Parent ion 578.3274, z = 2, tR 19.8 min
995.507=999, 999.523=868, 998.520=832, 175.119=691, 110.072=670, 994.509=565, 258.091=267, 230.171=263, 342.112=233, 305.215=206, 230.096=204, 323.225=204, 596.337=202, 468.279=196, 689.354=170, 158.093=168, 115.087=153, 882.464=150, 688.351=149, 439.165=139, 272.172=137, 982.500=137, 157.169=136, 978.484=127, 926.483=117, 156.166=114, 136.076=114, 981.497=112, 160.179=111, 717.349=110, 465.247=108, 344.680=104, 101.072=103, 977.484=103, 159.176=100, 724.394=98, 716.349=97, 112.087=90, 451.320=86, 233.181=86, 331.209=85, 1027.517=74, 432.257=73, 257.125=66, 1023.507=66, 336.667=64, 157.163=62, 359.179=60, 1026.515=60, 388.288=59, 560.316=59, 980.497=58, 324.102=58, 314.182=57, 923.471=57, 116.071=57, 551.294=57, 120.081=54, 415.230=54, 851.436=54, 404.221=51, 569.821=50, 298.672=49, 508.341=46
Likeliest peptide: (tmtpro)-YQQTGVR
How sure: very high, 99%
Modified residues: a TMTpro tag on the N-terminus | Elemental formula: C44[13C]7H83N13[15N]2O15 | Monoisotopic mass: 1154.6369 Da | Matched intensity: 21% | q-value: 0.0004 | Observed mass: 1154.640 Da
Peak assignments:
995.507=999 <n/a>, 999.523=868 <n/a>, 998.520=832 <n/a>, 175.119=691 <y1>, 110.072=670 <n/a>, 994.509=565 <n/a>, 258.091=267 <n/a>, 230.171=263 <n/a>, 342.112=233 <n/a>, 305.215=206 <tag ion>, 230.096=204 <n/a>, 323.225=204 <n/a>, 596.337=202 <b2>, 468.279=196 <b1>, 689.354=170 <n/a>, 158.093=168 <y1-NH3>, 115.087=153 <n/a>, 882.464=150 <b5>, 688.351=149 <n/a>, 439.165=139 <n/a>, 272.172=137 <n/a>, 982.500=137 <n/a>, 157.169=136 <n/a>, 978.484=127 <n/a>, 926.483=117 <n/a>, 156.166=114 <n/a>, 136.076=114 <imm(Y)>, 981.497=112 <n/a>, 160.179=111 <n/a>, 717.349=110 <n/a>, 465.247=108 <n/a>, 344.680=104 <n/a>, 101.072=103 <imm(Q)>, 977.484=103 <n/a>, 159.176=100 <n/a>, 724.394=98 <b3>, 716.349=97 <n/a>, 112.087=90 <imm(R-NH3)>, 451.320=86 <n/a>, 233.181=86 <n/a>, 331.209=85 <y3>, 1027.517=74 <n/a>, 432.257=73 <y4>, 257.125=66 <n/a>, 1023.507=66 <n/a>, 336.667=64 <n/a>, 157.163=62 <n/a>, 359.179=60 <n/a>, 1026.515=60 <n/a>, 388.288=59 <n/a>, 560.316=59 <y5>, 980.497=58 <n/a>, 324.102=58 <n/a>, 314.182=57 <y3-NH3>, 923.471=57 <n/a>, 116.071=57 <n/a>, 551.294=57 <n/a>, 120.081=54 <n/a>, 415.230=54 <y4-NH3>, 851.436=54 <n/a>, 404.221=51 <n/a>, 569.821=50 <n/a>, 298.672=49 <n/a>, 508.341=46 <n/a>

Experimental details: Recorded for this sample: organism: Homo sapiens; influenza A virus; strain: A549; material: cells; fraction: F13. The peptides result from digestion with trypsin. Fragmentation used: HCD.